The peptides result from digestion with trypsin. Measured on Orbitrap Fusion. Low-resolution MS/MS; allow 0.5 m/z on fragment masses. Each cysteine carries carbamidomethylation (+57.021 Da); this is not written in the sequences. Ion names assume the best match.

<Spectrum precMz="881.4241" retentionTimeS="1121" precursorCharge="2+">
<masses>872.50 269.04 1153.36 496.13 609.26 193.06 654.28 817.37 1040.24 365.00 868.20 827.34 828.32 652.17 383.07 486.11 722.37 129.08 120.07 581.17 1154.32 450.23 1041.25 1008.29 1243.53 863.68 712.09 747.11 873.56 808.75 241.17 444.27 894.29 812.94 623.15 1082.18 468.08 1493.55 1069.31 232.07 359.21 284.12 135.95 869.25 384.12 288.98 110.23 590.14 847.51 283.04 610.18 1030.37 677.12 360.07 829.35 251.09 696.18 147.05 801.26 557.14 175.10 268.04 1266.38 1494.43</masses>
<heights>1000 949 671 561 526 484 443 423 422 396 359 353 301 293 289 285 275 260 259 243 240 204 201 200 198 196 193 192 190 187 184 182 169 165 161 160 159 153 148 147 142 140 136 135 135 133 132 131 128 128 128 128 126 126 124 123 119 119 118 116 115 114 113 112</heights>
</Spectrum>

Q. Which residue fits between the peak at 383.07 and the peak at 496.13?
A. Gap of 113.06 observed, consistent with residue mass 113.08 for leucine or isoleucine (L/I).

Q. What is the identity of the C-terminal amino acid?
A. Lysine, i.e. K.

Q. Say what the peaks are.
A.
ion	m/z
y1	147.05
y3	450.23
y6	868.20
y8	1040.24
y9	1153.36
y12	1493.55
y13++	812.94
b2	269.04
b3	383.07
b4	496.13
b5	609.26
b6	722.37
b8	894.29
y1-H2O	129.08
b2-H2O	251.09
b3-H2O	365.00
a2	241.17
a4	468.08
a5	581.17
precursor-H2O++	872.50
imm F	120.07
b5 isotope	610.18
y6 isotope	869.25
y8 isotope	1041.25
y9 isotope	1154.32
y12 isotope	1494.43

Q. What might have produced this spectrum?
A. HMNLILGDCEEFRK (firm)

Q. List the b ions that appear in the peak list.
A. b2, b3, b4, b5, b6 and b8.